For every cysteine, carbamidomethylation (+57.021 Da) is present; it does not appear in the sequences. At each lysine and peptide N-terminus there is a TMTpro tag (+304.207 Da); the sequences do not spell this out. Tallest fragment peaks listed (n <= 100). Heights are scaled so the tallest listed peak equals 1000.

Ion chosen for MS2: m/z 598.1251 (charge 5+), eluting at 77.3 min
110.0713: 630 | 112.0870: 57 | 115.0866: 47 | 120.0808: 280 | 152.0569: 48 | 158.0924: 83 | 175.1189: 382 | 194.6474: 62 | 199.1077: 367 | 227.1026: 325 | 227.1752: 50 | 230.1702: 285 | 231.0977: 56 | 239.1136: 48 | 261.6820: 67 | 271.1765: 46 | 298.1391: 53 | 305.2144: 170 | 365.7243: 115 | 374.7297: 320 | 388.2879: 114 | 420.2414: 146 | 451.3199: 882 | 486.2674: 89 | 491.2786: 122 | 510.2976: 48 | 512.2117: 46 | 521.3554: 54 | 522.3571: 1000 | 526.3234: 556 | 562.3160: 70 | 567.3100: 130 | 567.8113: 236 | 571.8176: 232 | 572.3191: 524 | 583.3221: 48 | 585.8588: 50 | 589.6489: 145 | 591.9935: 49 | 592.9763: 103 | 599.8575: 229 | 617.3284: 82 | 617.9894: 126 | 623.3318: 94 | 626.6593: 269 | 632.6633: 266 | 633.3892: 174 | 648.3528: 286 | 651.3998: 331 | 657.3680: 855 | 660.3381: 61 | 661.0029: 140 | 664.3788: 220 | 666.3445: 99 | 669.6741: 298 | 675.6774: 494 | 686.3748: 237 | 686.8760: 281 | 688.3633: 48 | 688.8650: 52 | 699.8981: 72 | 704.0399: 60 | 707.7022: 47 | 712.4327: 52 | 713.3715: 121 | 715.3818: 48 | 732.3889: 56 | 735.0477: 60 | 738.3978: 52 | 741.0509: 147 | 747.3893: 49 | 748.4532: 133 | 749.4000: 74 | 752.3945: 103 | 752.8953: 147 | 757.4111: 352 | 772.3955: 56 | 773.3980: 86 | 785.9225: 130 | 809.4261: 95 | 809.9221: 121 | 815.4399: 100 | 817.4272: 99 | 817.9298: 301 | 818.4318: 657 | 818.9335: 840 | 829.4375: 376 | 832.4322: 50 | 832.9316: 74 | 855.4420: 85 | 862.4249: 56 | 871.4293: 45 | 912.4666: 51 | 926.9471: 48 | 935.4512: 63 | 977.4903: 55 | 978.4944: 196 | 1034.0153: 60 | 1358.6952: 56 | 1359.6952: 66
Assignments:
451.32  y1 +K
522.36  y2 +A
261.68  y2++
651.40  y3 +E
748.45  y4 +P
374.73  y4++
491.28  b2 +GE
562.32  b3 +A
526.32  b5++ +GK
599.86  b6++ +F
664.38  b7++ +E
699.90  b8++ +A
757.41  b9++ +N[+0.9840]
785.92  b10++ +G
829.44  b11++ +S
632.66  b13+++ +HT
675.68  b14+++ +E
713.37  b15+++ +I
633.39  y3-H2O
365.72  y4-H2O++
298.14  internal PEA
110.07  H immonium
120.08  F immonium
305.21  intact tag
Top hit: GEAGKFEAN[+0.9840]GSHTEITPEAK (firm)
Elemental formula: C112[13C]21H211N27[15N]6O43; Bonds covered: 16 of 19; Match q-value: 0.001; Taxon: Homo sapiens; Neutral mass: 2985.589 Da

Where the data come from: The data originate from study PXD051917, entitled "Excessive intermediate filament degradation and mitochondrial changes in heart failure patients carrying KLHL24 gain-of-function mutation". Organism: Homo sapiens. The digest was prepared with trypsin. Fragmentation by HCD; spectra measured on Orbitrap Exploris 480.